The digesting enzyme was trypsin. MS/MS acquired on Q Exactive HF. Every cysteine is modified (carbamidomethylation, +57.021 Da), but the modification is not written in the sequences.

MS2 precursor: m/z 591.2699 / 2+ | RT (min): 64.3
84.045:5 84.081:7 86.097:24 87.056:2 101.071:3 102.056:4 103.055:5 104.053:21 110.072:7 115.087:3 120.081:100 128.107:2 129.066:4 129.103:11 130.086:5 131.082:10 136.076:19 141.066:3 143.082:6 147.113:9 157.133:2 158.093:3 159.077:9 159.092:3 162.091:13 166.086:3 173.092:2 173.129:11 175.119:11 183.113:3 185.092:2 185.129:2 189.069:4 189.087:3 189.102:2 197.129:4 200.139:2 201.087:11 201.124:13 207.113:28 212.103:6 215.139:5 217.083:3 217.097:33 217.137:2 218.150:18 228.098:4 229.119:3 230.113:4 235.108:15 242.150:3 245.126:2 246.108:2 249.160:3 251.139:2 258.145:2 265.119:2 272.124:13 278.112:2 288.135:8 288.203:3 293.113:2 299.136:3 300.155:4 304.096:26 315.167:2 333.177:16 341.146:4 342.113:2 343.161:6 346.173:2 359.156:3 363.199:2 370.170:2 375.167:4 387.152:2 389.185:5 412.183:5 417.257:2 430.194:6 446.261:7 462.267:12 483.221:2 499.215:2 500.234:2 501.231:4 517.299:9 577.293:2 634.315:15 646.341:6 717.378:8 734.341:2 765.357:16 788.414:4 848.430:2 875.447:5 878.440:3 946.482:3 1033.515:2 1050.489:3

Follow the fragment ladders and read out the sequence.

The precursor ion at m/z 591.2699 carries charge 2+, so its neutral mass is 1180.525 Da.

y series, reading in from the C-terminus, initial value water plus a proton (19.018):
y1 175.119: +156.101 = R
y3 363.199: +188.080 = possibly G + M, or S + T
y4 462.267: +99.068 = V
y5 577.293: +115.026 = D
y6 634.315: +57.022 = G
y7 765.357: +131.042 = M
y8 878.440: +113.083 = L/I
y10 1050.489: +172.049 = possibly D + G
Intact peptide (MH+) less the final y ion: 131.04 = M

b ladder, read from the N-terminal end, beginning with a proton (1.007):
b2 189.069: +188.062 = possibly G + M, or S + T
b3 304.096: +115.027 = D

Across the two ladders, b 189.069 to the complement of y 1050.489: 57.02 = G

Together the steps give MGDLMGDV{188.080}R, with each open stretch written as its mass. Mass does not tell L from I, so L stands for either.

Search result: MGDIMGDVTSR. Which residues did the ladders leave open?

- TS: calculated 188.080, observed 188.080
The whole peptide comes to 1180.522 Da, against 1180.525 measured.

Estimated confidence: 0.99
Labelled peaks: y(1)+ (175.12), y(3)+ (363.20), y(4)+ (462.27), y(5)+ (577.29), y(6)+ (634.32), y(7)+ (765.36), y(8)+ (878.44), y(10)+ (1050.49), b(2)+ (189.07), b(3)+ (304.10), y(1)-NH3+ (158.09), y(2)-NH3+ (245.13), y(3)-NH3+ (346.17), int. GDV (272.12), imm(L/I) (86.10), imm(M) (104.05)